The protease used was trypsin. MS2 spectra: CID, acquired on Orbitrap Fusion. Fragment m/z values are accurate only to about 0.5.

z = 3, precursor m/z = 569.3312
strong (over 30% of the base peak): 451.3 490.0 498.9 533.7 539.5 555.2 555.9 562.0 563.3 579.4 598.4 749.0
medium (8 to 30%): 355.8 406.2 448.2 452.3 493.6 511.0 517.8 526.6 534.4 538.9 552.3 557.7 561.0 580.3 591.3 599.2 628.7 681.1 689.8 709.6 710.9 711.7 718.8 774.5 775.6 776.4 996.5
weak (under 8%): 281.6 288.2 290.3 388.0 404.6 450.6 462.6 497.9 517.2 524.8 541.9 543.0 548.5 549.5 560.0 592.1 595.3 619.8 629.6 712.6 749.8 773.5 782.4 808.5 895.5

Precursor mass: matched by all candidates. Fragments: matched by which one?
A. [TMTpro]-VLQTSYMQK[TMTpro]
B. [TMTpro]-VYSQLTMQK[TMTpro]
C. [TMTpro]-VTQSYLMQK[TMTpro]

Select B ([TMTpro]-VYSQLTMQK[TMTpro]).

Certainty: confident
Peak annotations: {"b7-H2O++": 555.2, "y1": 451.3, "y2": 579.4, "b6-H2O++": 490.0, "b6++": 498.9, "precursor-H2O+++": 563.3, "a2": 539.5, "y1 isotope": 452.3, "y3++": 355.8, "b8++": 628.7, "y4++": 406.2, "y2 isotope": 580.3, "b5++": 448.2, "y6++": 526.6, "y6-H2O++": 517.8, "b6": 996.5, "y2++": 290.3, "b5": 895.5, "b4": 782.4}